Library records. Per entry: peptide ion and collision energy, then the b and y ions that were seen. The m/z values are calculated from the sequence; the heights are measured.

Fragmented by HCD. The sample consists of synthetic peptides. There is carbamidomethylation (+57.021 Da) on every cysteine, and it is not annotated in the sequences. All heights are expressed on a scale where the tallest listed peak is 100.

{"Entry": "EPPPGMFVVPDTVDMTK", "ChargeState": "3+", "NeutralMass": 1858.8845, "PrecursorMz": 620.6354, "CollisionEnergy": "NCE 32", "mz": [147.113, 227.103, 324.155, 379.201, 421.208, 453.715, 478.230, 494.228, 503.250, 593.296, 609.270, 626.318, 694.344, 756.339, 809.371, 817.402, 855.407, 906.424, 954.475, 1005.492, 1051.528, 1251.629, 1382.669], "height": [37, 42, 2, 19, 11, 74, 2, 20, 6, 10, 17, 1, 31, 29, 41, 1, 38, 100, 15, 8, 6, 1, 1], "ion": ["y_1+", "b_2+", "b_3+", "y_3+", "b_4+", "y_8++", "b_5+", "y_4+", "y_9++", "y_5+", "b_6+", "y_11++", "y_6+", "b_7+", "y_7+", "y_15++", "b_8+", "y_8+", "b_9+", "y_9+", "b_10+", "y_11+", "y_12+"]}

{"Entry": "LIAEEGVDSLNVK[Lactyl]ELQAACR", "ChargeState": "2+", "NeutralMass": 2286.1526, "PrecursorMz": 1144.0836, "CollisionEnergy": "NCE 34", "mz": [175.119, 227.175, 298.213, 613.319, 1027.531], "height": [100, 72, 26, 35, 34], "ion": ["y_1+", "b_2+", "b_3+", "b_6+", "b_10+"]}

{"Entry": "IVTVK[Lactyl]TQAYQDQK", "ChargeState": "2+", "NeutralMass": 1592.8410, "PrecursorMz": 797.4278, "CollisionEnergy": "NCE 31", "mz": [147.113, 213.160, 275.171, 314.207, 390.198, 413.276, 518.257, 591.293, 640.828, 681.320, 714.440, 752.357, 842.498, 880.416, 913.535, 981.464, 1181.580, 1204.657, 1280.648, 1381.696], "height": [32, 68, 30, 40, 15, 15, 35, 12, 14, 49, 3, 41, 1, 20, 3, 100, 26, 5, 7, 24], "ion": ["y_1+", "b_2+", "y_2+", "b_3+", "y_3+", "b_4+", "y_4+", "y_9++", "y_10++", "y_5+", "b_6+", "y_6+", "b_7+", "y_7+", "b_8+", "y_8+", "y_9+", "b_10+", "y_10+", "y_11+"]}